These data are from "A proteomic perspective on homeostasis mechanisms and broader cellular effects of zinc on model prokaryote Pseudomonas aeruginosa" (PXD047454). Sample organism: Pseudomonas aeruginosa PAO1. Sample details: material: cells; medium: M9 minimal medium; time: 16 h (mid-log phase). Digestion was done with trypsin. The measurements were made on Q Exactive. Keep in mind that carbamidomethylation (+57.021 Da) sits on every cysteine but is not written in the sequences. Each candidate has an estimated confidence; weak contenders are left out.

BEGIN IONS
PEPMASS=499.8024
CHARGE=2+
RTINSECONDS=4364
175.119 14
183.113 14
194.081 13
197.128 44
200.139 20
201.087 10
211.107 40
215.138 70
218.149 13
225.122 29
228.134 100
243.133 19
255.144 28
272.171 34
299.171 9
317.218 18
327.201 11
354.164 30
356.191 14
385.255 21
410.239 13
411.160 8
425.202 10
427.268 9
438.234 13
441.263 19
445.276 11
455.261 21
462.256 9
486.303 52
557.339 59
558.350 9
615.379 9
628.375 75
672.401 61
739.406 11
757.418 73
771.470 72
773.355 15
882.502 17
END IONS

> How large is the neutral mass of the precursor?
M = (m/z − 1.00728) × 2 = 997.590 Da.

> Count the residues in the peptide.
The peptide is 10 residues long.

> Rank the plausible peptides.
- VQVGGLQVAK (near certain)

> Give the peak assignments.
y2 (218.149); y3 (317.218); y4 (445.276); y6 (615.379); y7 (672.401); y8 (771.470); b2 (228.134); b3 (327.201); y4-H2O (427.268); y9-NH3 (882.502); b2-NH3 (211.107); a2 (200.139); internal GLQ (299.171); internal GGLQ (356.191)
Probably mixed in: ELEAATLPR, charge 2, m/z 500.28; its peaks: y1 (175.119); b2 (243.133); y2 (272.171); y3 (385.255); y4 (486.303); y5 (557.339); y6 (628.375); y7 (757.418)